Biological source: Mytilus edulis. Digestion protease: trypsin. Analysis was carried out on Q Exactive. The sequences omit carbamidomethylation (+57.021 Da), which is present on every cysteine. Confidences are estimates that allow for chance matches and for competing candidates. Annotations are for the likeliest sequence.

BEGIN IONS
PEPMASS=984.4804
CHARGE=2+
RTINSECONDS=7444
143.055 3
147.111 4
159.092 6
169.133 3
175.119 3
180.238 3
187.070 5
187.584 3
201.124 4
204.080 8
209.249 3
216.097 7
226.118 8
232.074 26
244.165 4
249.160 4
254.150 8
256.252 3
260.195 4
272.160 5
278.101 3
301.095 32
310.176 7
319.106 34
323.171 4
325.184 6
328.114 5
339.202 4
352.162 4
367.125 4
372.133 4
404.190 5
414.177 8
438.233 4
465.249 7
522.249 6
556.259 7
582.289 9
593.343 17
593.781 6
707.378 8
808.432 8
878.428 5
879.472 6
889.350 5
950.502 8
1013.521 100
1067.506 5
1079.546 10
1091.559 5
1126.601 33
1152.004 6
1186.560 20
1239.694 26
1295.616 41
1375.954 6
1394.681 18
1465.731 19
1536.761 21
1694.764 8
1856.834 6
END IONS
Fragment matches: 147.111 -> y(1), 159.092 -> imm. W, 201.124 -> internal-SI, 204.080 -> a(2), 216.097 -> internal-TN, 232.074 -> b(2), 254.150 -> internal-ASI-H2O, 260.195 -> y(2), 272.160 -> internal-ASI, 301.095 -> b(3)-H2O, 319.106 -> b(3), 414.177 -> b(4)-H2O, 556.259 -> b(6)-H2O, 593.343 -> y(4), 707.378 -> y(5), 808.432 -> y(6), 879.472 -> y(7), 950.502 -> y(8), 1079.546 -> y(9), 1295.616 -> y(11), 1394.681 -> y(12), 1465.731 -> y(13), 1536.761 -> y(14)
Interpretation: CASIAAVSEEAATNWFIK
Match confidence: 99%
Lower-ranked matches: none found
Molecular formula: C87H134N22O28S
Calculated monoisotopic mass: 1966.9459 Da
Mass error: +0.2 ppm
Bond coverage: 14 of 17
Protein match: NADH dehydrogenase [ubiquinone] 1 beta subcomplex subunit 10 (MEDL_31146, A0A8S3SAQ3)
Protein's organism: Mytilus edulis
Neutral mass: 1966.946 Da
Order not fixed by the main ion series: C1-A2, S8-E9, W15-F16